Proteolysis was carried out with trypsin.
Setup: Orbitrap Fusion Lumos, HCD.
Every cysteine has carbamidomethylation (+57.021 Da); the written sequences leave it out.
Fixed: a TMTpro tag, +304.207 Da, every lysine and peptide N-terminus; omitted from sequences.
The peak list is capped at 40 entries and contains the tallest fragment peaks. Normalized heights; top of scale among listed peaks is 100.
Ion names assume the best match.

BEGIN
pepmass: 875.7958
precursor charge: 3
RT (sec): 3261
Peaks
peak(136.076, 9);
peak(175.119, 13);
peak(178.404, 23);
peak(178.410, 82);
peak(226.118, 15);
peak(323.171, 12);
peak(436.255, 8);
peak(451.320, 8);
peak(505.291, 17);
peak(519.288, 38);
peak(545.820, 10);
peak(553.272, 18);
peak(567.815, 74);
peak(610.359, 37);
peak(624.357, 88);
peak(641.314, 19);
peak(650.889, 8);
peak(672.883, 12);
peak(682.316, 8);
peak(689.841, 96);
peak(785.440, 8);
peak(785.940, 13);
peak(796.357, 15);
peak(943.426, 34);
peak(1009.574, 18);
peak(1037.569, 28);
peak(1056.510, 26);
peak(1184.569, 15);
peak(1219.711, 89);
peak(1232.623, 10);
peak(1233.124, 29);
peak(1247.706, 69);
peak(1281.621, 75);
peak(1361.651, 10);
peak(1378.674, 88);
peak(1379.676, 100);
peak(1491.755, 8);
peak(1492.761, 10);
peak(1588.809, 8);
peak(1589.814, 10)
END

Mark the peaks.
* 175.119 = y1
* 553.272 = y4
* 682.316 = y5
* 796.357 = y6
* 943.426 = y7
* 1056.510 = y8
* 1184.569 = y9
* 1281.621 = y10
* 641.314 = y10^2+
* 1378.674 = y11
* 689.841 = y11^2+
* 1491.755 = y12
* 1588.809 = y13
* 1037.569 = b7
* 519.288 = b7^2+
* 567.815 = b8^2+
* 1247.706 = b9
* 624.357 = b9^2+
* 672.883 = b10^2+
* 785.440 = b12^2+
* 1361.651 = y11-NH3
* 1009.574 = a7
* 1219.711 = a9
* 226.118 = int. PQ
* 323.171 = int. PPQ
* 436.255 = int. LPPQ
* 136.076 = immonium Y
* 785.940 = b12^2+ M+1
* 1379.676 = y11 M+1
* 1492.761 = y12 M+1
* 1589.814 = y13 M+1

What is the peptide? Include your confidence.
SRPATGYPLPPQIFNESQYR, 99%

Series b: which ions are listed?
b7, b8, b9, b10 and b12.

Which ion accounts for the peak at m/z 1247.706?
The signal at m/z 1247.706 is annotated b9: the first 9 residues (SRPATGYPL), charge 1+.

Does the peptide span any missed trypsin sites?
None.